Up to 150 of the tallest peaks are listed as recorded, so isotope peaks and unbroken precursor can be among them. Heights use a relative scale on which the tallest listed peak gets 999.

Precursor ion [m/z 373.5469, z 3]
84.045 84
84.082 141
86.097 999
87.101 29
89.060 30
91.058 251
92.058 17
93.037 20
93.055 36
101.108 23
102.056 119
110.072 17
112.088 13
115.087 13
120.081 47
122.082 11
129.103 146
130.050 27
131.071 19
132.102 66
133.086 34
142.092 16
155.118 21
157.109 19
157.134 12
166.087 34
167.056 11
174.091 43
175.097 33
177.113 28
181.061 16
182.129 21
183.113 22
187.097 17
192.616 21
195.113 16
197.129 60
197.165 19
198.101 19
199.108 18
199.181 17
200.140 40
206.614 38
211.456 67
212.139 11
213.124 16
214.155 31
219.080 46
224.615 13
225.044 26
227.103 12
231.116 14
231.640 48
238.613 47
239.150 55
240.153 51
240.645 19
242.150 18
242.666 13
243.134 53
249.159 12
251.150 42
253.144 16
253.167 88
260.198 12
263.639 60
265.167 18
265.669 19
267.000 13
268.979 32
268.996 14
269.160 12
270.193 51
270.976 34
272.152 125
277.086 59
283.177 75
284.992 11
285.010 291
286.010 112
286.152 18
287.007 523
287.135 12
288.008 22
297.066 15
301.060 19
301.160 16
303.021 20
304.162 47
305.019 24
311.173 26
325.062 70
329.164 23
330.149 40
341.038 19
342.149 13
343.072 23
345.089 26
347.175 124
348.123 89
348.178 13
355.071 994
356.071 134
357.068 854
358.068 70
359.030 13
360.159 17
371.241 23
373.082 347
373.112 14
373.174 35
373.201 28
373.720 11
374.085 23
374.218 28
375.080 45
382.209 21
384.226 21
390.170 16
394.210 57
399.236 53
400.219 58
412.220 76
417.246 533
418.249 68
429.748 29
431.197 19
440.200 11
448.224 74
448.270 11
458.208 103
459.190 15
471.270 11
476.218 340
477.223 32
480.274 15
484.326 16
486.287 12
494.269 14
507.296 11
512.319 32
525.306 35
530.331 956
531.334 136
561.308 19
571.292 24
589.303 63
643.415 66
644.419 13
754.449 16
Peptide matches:
#1 KAM[Oxidation]ELIREL, probability 99%
Chemical formula: C48H87N13O15S
Theoretical neutral mass: 1117.6165 Da
Matched intensity: 44%
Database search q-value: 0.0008
Protein match: DNA replication complex GINS protein PSF1 (GINS1, Q14691)
Protein positions: 5-13
Species: Homo sapiens
Observed mass: 1117.619 Da
Assignments: y1 (132.10), y3 (417.25), y4 (530.33), y4(2+) (265.67), y5 (643.42), b2 (200.14), b3 (347.18), b3(2+) (174.09), b4 (476.22), b4(2+) (238.61), b5 (589.30), b7(2+) (429.75), b8(2+) (494.27), y2-H2O (243.13), y3-H2O (399.24), y3-NH3 (400.22), y4-H2O (512.32), y6-H2O (754.45), b2-H2O (182.13), b2-NH3 (183.11), b3-CH4SO (283.18), b3-H2O (329.16), b3-NH3 (330.15), b4-CH4SO (412.22), b4-H2O (458.21), b4-NH3 (459.19), b5-CH4SO (525.31), b5-H2O (571.29), b5-H2O(2+) (286.15), a1 (101.11), a4 (448.22), a5 (561.31), int. AM[Oxidation]E (348.12), int. M[Oxidation]EL (390.17), immonium E-H2O (84.05), immonium K-NH3 (84.08), immonium L/I (86.10), immonium E (102.06), immonium R-NH3 (112.09), immonium L/I isotope (87.10), b3 isotope (348.18), y3 isotope (418.25), b4 isotope (477.22), y4 isotope (531.33), y5 isotope (644.42)

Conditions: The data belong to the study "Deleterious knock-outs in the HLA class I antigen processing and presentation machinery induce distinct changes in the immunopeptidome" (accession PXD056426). The biological material was derived from Homo sapiens. Conditions of this sample: strain: HAP1; material: cultured cells; extract: HLA class I immunopeptides (W6/32 immunoprecipitation). The experiment did not involve protease digestion of the sample. Recorded with HCD fragmentation (instrument: Q Exactive HF).